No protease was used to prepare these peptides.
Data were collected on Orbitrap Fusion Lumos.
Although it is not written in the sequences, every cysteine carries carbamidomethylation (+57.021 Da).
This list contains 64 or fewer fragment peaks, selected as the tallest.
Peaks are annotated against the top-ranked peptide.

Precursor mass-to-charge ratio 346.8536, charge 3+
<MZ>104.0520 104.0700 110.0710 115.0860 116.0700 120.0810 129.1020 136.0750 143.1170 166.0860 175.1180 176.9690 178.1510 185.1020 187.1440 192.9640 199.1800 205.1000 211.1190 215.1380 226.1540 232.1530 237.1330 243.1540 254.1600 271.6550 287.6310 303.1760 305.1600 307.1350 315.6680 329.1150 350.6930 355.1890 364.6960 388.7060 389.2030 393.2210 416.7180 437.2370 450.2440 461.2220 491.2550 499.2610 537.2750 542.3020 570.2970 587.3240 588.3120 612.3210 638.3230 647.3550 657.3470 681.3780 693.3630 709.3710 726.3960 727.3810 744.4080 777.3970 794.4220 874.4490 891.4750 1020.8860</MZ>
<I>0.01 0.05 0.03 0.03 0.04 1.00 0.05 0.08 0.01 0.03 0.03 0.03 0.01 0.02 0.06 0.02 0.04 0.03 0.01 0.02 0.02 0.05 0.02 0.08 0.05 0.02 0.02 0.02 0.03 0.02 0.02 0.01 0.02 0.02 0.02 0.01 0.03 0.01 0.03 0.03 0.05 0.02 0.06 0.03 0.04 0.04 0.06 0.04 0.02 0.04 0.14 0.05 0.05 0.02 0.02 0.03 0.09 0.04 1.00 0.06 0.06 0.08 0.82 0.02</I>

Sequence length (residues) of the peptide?
It contains 9 residues.

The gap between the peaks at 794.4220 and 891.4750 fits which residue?
The peaks are 97.0530 apart, matching proline (P) with residue mass 97.0528.

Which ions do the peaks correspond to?
166.0860: y1
393.2210: y3
450.2440: y4
537.2750: y5
638.3230: y6
794.4220: y7
891.4750: y8
437.2370: b8^2
305.1600: y2-NH3
777.3970: y7-NH3
388.7060: y7-H2O^2
389.2030: y7-NH3^2
874.4490: y8-NH3
254.1600: int(PR)
499.2610: int(PRTSG)
570.2970: int(PRTSGA)
120.0810: Imm-F

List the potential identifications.
FPRTSGARF
Match probability: 99%

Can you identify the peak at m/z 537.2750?
The ion observed at m/z 537.2750 is y5. It represents the last 5 residues (SGARF), charge 1+.

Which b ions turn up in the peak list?
b8.

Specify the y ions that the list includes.
y1, y3, y4, y5, y6, y7 and y8.

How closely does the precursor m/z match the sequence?
Calc. m/z 346.8542, error -1.6 ppm.